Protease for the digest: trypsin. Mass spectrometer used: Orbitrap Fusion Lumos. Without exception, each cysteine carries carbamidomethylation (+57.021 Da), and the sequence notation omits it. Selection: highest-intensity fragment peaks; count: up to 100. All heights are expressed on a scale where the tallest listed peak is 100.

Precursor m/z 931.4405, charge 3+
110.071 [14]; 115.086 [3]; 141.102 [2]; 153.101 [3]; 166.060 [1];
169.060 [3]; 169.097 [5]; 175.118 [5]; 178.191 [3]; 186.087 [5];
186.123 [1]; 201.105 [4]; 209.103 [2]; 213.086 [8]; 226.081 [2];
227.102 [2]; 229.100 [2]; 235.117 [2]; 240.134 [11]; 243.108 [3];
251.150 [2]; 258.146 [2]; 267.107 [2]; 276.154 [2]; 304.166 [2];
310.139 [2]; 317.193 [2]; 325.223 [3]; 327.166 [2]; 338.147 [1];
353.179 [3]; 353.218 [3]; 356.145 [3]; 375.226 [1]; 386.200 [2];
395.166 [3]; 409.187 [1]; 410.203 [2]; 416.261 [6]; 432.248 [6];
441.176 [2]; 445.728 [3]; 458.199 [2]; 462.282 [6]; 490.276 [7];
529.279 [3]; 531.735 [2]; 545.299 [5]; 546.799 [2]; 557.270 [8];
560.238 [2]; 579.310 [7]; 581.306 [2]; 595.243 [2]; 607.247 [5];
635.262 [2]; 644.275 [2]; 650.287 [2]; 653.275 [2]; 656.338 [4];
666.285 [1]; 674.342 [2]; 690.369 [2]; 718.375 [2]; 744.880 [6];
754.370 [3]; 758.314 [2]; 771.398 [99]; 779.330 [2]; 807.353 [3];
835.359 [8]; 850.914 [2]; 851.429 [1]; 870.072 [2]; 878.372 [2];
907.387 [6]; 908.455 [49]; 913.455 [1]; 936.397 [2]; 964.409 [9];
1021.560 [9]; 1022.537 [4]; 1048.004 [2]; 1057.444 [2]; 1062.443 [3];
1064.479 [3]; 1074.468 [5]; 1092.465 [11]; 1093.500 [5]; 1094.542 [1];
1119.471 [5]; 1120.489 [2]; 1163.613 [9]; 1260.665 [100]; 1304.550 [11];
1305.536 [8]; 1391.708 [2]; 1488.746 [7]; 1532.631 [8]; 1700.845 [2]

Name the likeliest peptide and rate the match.
GQGPSAEAHEGAPDPMPAALHPEEVAAR
Reliability: confident, 99%

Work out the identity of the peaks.
immonium H = 110.07, internal AP-28 = 141.10, b2-17 = 169.06, internal AP = 169.10, y1 = 175.12, b2 = 186.09, internal PM-28 = 201.11, internal AH = 209.10, internal PD = 213.09, b3-17 = 226.08, internal PE = 227.10, internal PM = 229.10, internal HP = 235.12, internal PAA = 240.13, b3 = 243.11, internal LH = 251.15, internal HE = 267.11, internal PDP = 310.14, y3 = 317.19, internal EAH = 338.15, internal PAAL = 353.22, internal PEE = 356.15, y7^2+ = 386.20, internal AHEG = 395.17, b5-18 = 409.19, y4 = 416.26, internal PDPM = 441.18, y8-18^2+ = 445.73, internal PAALH = 490.28, y5 = 545.30, y10^2+ = 546.80, internal PMPAAL = 581.31, b14-17^2+ = 644.28, y6-18 = 656.34, y6 = 674.34, y14^2+ = 744.88, y7-17 = 754.37, b16-17^2+ = 758.31, y7 = 771.40, b9 = 835.36, y16^2+ = 850.91, y8 = 908.46, b10 = 964.41, y20^2+ = 1048.00, b12-18 = 1074.47, b12 = 1092.47, y11 = 1163.61, y12 = 1260.67, b14 = 1304.55, y13 = 1391.71, y14 = 1488.75, b16 = 1532.63, y16 = 1700.85

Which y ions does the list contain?
y1, y3, y4, y5, y6, y7, y8, y10, y11, y12, y13, y14, y16 and y20.

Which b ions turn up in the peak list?
b2, b3, b9, b10, b12, b14 and b16.